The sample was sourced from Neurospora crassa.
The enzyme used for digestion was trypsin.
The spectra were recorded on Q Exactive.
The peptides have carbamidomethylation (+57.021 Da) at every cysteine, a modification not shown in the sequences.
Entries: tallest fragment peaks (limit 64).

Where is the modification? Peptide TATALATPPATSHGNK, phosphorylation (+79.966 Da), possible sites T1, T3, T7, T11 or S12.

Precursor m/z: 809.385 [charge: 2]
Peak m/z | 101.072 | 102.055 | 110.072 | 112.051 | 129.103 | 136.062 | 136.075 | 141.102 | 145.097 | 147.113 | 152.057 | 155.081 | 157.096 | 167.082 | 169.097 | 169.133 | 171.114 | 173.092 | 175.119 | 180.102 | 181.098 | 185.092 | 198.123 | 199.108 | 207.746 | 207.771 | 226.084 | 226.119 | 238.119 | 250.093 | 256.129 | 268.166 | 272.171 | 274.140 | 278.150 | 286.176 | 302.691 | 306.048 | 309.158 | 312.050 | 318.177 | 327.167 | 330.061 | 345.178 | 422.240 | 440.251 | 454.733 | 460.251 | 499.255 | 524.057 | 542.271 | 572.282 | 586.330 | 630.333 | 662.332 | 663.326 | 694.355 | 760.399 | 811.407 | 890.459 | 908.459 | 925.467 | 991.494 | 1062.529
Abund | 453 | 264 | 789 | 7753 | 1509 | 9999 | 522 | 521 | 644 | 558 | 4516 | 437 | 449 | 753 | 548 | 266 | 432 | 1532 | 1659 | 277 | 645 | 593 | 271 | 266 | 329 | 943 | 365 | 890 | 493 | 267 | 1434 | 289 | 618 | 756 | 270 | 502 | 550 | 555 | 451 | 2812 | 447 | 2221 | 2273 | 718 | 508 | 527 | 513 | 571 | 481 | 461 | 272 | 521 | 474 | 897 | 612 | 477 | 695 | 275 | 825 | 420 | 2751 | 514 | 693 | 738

The peptide is TATALAT[Phospho]PPATSHGNK; the site is T7. Placement on T7 fits b3 at 274.140 and b4 at 345.178; placement on T3 does not. Ion evidence (y9 2+ at 454.733, y8 at 811.407 and y9 at 908.459) fits T7, not T11. y9 2+ at 454.733, y8 at 811.407 and y9 at 908.459 can be matched with the modification on T7, but not with it on S12.

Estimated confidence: firm
Peak labels:
147.113,y1 +K
318.177,y3 +GN
542.271,y5 +SH
811.407,y8 +PAT
908.459,y9 +P
454.733,y9 2+
173.092,b2 +TA
274.140,b3 +T
345.178,b4 +A
129.103,y1-H2O
991.494,y10-H3PO4
1062.529,y11-H3PO4
155.081,b2-H2O
256.129,b3-H2O
327.167,b4-H2O
440.251,b5-H2O
145.097,a2
760.399,precursor-H3PO4 2+
268.166,internal-TAL-H2O
286.176,internal-TAL
110.072,Imm-H